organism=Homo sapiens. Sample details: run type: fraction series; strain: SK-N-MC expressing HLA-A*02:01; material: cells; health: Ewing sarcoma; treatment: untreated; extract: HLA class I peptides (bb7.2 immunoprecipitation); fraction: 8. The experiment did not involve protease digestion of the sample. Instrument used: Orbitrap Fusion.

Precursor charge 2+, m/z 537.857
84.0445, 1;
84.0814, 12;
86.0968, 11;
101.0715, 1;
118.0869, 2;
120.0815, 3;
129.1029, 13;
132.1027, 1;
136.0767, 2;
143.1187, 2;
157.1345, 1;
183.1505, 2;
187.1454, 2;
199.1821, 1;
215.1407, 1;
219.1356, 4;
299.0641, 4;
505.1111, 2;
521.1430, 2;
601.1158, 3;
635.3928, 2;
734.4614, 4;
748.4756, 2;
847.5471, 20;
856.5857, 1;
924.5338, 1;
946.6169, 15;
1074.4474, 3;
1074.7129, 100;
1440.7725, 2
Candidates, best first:
1. KVIVRFLTV, near certain
Calculated mass: 1073.6961 Da
Intensity explained: 79%
Backbone bonds with an ion: 6 of 8
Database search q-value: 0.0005
Protein's organism: Homo sapiens
Precursor neutral mass: 1073.699 Da
Residues whose order the peaks leave open: R5-L7
Assigned peaks: 84.08 = immonium K-NH3; 86.10 = immonium L/I; 118.09 = y1; 120.08 = immonium F; 219.14 = y2; 635.39 = y5; 734.46 = y6; 847.55 = y7; 856.59 = b7; 946.62 = y8; 1074.71 = prec